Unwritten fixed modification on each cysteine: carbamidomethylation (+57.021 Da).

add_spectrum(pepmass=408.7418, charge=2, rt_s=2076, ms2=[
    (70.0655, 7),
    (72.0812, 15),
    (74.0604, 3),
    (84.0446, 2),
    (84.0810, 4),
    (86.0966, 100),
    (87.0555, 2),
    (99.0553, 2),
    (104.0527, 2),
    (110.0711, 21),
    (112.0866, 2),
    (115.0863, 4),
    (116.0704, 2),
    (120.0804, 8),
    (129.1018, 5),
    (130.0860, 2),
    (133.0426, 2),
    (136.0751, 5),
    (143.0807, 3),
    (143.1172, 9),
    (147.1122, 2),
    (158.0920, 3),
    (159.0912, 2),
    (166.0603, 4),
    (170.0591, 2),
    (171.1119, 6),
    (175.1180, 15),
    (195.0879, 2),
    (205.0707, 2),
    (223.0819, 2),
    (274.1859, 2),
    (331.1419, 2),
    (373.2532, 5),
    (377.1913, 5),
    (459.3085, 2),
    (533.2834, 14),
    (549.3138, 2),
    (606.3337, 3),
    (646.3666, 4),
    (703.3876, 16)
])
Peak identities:
72.0812,imm(V)
86.0966,imm(L/I)
112.0866,imm(R-17)
133.0426,imm(C(cam))
143.1172,a2
158.0920,y1-17
171.1119,b2
175.1180,y1
274.1859,y2
331.1419,int. GLC
373.2532,y3
533.2834,y4
646.3666,y5
703.3876,y6
Match: LGLCVVR, probability 99%
Modifications: only the fixed ones
Backbone bonds with an ion: 6 of 6
Protein: Sm domain-containing protein (PHATRDRAFT_8840, B7FPS1)
Organism: Phaeodactylum tricornutum
Neutral mass: 815.469 Da
Order taken from the database: none

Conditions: Origin (species): Phaeodactylum tricornutum. Experimental condition: material: cells. Cleavage enzyme: trypsin. Acquisition instrument: Q Exactive Plus.